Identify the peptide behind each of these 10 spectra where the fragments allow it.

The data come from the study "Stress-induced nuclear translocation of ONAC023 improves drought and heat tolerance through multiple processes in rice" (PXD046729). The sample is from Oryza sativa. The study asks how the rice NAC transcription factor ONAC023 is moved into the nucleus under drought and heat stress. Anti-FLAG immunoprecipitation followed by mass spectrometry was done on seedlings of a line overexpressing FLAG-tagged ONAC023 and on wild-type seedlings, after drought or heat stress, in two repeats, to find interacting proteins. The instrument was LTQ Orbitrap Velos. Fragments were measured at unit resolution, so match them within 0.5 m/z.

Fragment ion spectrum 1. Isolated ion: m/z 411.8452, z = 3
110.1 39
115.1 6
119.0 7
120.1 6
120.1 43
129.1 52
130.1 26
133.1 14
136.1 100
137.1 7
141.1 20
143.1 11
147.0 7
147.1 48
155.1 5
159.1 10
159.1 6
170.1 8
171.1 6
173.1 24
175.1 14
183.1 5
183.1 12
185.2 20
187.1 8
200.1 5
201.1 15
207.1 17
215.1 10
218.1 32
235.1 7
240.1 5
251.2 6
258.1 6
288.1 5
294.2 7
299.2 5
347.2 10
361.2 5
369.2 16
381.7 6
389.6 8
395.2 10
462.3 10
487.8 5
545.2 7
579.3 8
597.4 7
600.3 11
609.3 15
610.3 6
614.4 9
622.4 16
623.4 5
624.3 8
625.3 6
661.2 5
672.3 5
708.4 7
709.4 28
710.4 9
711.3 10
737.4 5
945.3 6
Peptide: unassigned

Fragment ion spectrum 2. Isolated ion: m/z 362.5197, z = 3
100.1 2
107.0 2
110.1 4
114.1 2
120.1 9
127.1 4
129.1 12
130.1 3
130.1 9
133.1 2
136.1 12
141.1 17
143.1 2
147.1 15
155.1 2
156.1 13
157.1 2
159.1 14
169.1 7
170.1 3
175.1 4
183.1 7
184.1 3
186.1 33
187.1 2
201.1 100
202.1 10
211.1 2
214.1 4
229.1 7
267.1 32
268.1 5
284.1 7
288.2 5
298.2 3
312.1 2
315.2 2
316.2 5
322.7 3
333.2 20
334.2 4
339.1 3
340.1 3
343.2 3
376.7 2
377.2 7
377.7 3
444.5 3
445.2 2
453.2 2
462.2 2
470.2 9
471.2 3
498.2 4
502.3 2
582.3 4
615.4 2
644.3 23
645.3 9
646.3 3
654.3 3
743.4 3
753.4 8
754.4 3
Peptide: unknown

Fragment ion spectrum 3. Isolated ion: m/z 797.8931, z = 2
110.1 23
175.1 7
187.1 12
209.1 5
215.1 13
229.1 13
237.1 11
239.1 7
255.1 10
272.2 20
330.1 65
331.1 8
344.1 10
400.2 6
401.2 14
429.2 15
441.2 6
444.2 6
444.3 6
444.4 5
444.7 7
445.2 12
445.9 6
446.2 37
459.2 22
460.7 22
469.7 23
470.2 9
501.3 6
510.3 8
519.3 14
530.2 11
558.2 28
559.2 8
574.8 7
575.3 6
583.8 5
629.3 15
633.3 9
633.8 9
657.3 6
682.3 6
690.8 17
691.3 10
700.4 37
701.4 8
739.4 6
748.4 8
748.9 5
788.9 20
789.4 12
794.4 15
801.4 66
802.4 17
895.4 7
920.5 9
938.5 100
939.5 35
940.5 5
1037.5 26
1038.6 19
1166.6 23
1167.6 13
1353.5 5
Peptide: RTAVEVT(+79.97)GGKQDPR via the M+1 peak (98%)
Share of listed intensity explained: 39%
Peak annotations: 938.5 (y8), 700.4 (y6), 939.5 (y8 M+1), 1037.5 (y9), 1166.6 (y10), 469.7 (y8^2+), 460.7 (y8-H2O^2+), 272.2 (y2), 1038.6 (y9 M+1), 519.3 (y9^2+), 255.1 (y2-NH3), 633.3 (y11^2+), 920.5 (y8-H2O), 510.3 (y9-H2O^2+), 701.4 (y6 M+1), 175.1 (y1), 574.8 (y10-H2O^2+), 682.3 (y6-H2O), 400.2 (a4), 583.8 (y10^2+)

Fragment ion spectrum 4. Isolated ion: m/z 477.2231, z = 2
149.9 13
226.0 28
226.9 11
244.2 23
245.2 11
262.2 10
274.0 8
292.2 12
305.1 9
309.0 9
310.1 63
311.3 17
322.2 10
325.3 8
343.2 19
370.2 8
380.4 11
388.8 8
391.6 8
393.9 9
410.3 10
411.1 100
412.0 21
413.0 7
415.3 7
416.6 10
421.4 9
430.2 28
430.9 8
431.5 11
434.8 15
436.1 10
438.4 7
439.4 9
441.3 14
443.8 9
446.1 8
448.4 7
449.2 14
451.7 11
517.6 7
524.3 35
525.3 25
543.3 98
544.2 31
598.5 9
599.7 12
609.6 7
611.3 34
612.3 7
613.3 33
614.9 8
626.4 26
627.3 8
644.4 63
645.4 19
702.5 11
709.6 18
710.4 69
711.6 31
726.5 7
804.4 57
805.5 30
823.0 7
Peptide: DQVSLS(+79.97)PK (99%)
Share of listed intensity explained: 39%
Peak annotations: 411.1 (y3), 543.3 (b5), 710.4 (y6), 524.3 (y4), 611.3 (y5), 544.2 (b5 M+1), 226.0 (b2-H2O), 430.2 (b4), 244.2 (y2 or b2), 412.0 (y3 M+1), 343.2 (b3), 325.3 (b3-H2O)

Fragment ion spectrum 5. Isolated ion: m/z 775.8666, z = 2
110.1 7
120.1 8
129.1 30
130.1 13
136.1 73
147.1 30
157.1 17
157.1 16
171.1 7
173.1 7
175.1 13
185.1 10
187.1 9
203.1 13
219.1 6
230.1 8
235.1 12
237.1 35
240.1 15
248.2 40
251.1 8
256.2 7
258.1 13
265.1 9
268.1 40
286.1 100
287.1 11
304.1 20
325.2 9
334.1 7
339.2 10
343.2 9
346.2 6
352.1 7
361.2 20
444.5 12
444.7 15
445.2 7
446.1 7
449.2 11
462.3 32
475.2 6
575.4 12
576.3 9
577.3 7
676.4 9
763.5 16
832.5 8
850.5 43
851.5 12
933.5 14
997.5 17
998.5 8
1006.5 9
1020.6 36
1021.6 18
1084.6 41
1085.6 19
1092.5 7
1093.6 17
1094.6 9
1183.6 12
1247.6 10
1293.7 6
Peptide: no confident match

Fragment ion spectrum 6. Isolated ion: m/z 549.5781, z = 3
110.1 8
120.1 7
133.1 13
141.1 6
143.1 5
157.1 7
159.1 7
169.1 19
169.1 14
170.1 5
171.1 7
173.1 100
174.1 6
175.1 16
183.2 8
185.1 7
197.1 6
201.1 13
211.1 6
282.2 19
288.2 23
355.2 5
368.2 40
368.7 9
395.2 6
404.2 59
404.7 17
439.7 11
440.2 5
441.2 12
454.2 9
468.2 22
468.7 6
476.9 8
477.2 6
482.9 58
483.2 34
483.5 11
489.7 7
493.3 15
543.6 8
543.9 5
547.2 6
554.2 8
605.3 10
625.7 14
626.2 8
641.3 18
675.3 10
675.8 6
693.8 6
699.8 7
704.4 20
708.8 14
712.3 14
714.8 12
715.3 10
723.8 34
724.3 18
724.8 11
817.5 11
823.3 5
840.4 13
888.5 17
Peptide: unidentified

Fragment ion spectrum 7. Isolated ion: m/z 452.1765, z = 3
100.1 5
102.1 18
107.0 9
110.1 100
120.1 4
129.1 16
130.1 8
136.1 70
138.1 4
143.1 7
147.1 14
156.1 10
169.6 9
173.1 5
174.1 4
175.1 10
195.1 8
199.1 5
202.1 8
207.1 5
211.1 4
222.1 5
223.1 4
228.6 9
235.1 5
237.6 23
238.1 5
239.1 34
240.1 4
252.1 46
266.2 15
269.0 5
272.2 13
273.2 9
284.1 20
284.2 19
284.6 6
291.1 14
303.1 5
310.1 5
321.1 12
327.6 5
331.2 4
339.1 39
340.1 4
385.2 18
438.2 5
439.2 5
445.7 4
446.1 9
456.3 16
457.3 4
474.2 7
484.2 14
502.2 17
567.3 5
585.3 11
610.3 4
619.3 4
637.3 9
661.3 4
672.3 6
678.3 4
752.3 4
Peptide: unidentified

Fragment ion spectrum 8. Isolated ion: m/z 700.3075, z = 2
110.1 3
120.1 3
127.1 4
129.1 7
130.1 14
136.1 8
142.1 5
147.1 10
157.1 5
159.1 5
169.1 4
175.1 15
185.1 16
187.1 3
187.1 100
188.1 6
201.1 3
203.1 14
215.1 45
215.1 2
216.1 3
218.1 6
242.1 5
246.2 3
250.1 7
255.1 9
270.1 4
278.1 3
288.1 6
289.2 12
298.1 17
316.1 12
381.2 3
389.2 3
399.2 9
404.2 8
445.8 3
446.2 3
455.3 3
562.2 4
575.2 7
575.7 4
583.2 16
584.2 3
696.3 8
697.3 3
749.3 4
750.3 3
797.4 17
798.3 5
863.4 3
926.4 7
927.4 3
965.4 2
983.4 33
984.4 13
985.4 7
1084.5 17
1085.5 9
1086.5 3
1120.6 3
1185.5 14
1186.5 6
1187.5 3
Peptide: none found

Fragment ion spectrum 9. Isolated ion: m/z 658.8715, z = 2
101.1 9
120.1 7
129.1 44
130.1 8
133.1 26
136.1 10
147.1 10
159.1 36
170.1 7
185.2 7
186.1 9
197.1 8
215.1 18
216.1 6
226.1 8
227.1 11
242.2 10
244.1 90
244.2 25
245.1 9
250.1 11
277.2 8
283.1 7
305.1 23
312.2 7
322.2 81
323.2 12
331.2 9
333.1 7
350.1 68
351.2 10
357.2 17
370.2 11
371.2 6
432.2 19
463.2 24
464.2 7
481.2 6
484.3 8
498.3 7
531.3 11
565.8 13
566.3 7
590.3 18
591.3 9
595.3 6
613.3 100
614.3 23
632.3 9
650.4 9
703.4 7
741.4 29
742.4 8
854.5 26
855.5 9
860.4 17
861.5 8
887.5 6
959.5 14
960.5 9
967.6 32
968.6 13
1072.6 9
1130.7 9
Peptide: SYVILKT(+79.97)TALK (90%) / SYVILKTT(+79.97)ALK (5%)
Share of listed intensity explained: 52%
Peak annotations, assuming the first: 613.3 (y5), 322.2 (a3), 350.1 (b3), 129.1 (y1-H2O), 967.6 (y8), 741.4 (y6), 854.5 (y7), 463.2 (b4), 614.3 (y5 M+1), 432.2 (y4), 959.5 (b9-H3PO4), 136.1 (Imm-Y), 147.1 (y1), 351.2 (b3 M+1), 242.2 (y2-H2O), 960.5 (b9-H3PO4 M+1), 1072.6 (b10-H3PO4), 855.5 (y7 M+1), 331.2 (y3), 742.4 (y6 M+1), 484.3 (y8^2+), 333.1 (b3-NH3), 464.2 (b4 M+1), 566.3 (y10-H3PO4^2+), 595.3 (y5-H2O)

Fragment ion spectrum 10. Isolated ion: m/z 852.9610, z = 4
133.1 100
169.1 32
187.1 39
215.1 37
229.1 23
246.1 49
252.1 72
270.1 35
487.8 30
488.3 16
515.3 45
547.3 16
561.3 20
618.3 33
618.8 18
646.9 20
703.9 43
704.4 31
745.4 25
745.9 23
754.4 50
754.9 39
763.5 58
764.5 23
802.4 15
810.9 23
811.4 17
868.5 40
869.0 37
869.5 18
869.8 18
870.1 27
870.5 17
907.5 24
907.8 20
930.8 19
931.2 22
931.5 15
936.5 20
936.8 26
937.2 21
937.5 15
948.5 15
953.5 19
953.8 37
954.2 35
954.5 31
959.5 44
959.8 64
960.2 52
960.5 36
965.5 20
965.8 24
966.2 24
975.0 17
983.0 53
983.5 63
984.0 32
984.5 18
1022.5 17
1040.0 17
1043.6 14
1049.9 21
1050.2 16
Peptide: not identified